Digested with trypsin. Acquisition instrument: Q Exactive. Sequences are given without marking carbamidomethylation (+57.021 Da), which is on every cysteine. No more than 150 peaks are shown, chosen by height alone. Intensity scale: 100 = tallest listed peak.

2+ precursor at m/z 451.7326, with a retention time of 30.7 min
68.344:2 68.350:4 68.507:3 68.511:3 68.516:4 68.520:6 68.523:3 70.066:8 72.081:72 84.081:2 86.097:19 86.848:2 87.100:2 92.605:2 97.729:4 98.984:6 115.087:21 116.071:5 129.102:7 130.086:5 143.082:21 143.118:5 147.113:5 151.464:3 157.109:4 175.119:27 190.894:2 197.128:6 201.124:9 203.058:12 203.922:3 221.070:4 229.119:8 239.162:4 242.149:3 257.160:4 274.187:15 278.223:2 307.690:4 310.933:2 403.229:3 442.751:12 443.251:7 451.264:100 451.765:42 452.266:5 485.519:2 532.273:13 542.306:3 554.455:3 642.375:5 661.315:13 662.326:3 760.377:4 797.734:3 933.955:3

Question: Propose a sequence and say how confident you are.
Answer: AAVEEEVR
Est. probability: 0.99

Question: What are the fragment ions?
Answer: 175.119 y1, 274.187 y2, 403.229 y3, 532.273 y4, 661.315 y5, 760.377 y6, 143.082 b2, 242.149 b3, 157.109 y1-H2O, 257.160 y2-NH3, 115.087 a2, 201.124 internal VE-CO, 229.119 internal VE, 72.081 V immonium